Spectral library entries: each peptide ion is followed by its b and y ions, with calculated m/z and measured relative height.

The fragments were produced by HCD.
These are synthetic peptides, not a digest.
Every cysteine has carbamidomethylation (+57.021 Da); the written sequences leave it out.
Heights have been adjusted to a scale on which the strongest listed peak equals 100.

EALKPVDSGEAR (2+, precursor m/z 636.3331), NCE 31
175.119	2	y1
201.087	16	b2
246.156	7	y2
314.171	4	b3
375.199	1	y3
415.704	4	y8++
432.220	1	y4
442.266	1	b4
479.751	10	y9++
519.252	14	y5
536.293	1	y10++
539.319	1	b5
571.812	1	y11++
634.279	5	y6
638.387	1	b6
733.348	3	y7
753.414	1	b7
830.400	100	y8
897.468	1	b9
958.495	6	y9
1026.510	1	b10
1071.579	1	y10
1097.547	1	b11

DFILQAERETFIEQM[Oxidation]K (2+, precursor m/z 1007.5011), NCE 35
147.113	27	y1
263.103	100	b2
294.148	53	y2
376.187	76	b3
422.207	12	y3
487.259	32	b8++
489.271	16	b4
551.249	23	y4
551.780	2	b9++
602.304	6	b10++
617.329	3	b5
664.333	6	y5
675.838	1	b11++
688.366	5	b6
699.340	1	y11++
732.380	3	b12++
763.369	2	y12++
796.901	1	b13++
811.402	4	y6
817.409	2	b7
819.911	2	y13++
876.453	2	y14++
912.450	2	y7
949.988	2	y15++
973.510	5	b8
1102.553	6	b9
1197.593	1	y9
1203.600	10	b10
1326.636	1	y10
1350.669	15	b11
1397.673	2	y11
1463.753	11	b12
1592.796	3	b13

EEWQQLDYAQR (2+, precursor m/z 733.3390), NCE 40
175.119	72	y1
259.092	20	b2
303.178	11	y2
374.215	21	y3
537.278	100	y4
652.305	47	y5
765.389	37	y6
893.448	41	y7
1021.506	21	y8

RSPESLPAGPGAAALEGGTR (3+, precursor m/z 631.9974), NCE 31
175.119	4	y1
276.167	1	y2
279.138	1	b5++
316.672	1	y6++
333.188	5	y3
335.680	5	b6++
352.190	2	y7++
384.206	10	b7++
387.709	1	y8++
390.210	39	y4
419.725	5	b8++
423.227	4	y9++
448.235	11	b9++
470.236	6	b4
496.762	9	b10++
500.265	50	y11++
519.252	42	y5
525.272	32	b11++
528.775	13	y12++
557.268	19	b5
560.791	22	b12++
564.294	1	y13++
596.309	12	b13++
612.820	26	y14++
631.828	5	b14++
632.336	64	y6
669.362	1	y15++
670.352	100	b6
688.370	1	b15++
703.373	73	y7
767.405	1	b7
774.410	69	y8
838.442	37	b8
845.448	21	y9
895.463	85	b9
902.469	32	y10
999.522	33	y11
1049.537	9	b11
1056.543	17	y12
1120.575	4	b12
1127.580	9	y13
1191.612	2	b13
1224.633	7	y14
1262.649	4	b14

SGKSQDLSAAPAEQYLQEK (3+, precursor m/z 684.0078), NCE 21
145.061	1	b2
147.113	2	y1
273.156	1	b3
276.155	3	y2
302.140	1	b6++
340.684	1	y5++
358.682	2	b7++
360.188	1	b4
402.198	4	b8++
404.214	6	y3
404.714	1	y6++
437.717	18	b9++
469.235	1	y7++
473.235	26	b10++
488.246	1	b5
517.298	4	y4
521.762	3	b11++
553.280	100	y9++
557.280	3	b12++
588.798	13	y10++
603.273	2	b6
621.802	3	b13++
624.317	1	y11++
667.833	1	y12++
680.361	6	y5
685.831	2	b14++
716.357	4	b7
767.363	2	b15++
803.389	3	b8
808.420	5	y6
823.905	2	b16++
874.427	12	b9
887.934	1	b17++
937.463	6	y7
945.464	29	b10
952.455	1	b18++
1008.500	4	y8
1105.552	47	y9
1113.553	1	b12
1176.589	3	y10
1242.596	1	b13
1247.627	1	y11
1334.659	1	y12

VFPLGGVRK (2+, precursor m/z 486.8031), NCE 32
147.113	2	y1
247.144	10	b2
258.666	1	y5++
303.214	1	y2
315.208	3	y6++
344.197	1	b3
363.735	100	y7++
402.282	1	y3
437.269	10	y8++
459.304	2	y4
516.325	43	y5
629.409	21	y6
726.462	59	y7
826.493	1	b8
873.531	1	y8

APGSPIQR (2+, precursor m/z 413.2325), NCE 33
169.097	12	b2
175.119	21	y1
226.119	12	b3
257.161	11	y4++
300.677	2	y5++
303.178	5	y2
313.151	6	b4
377.714	40	y7++
416.262	8	y3
513.314	67	y4
600.346	41	y5
651.346	2	b7
657.368	100	y6
754.421	15	y7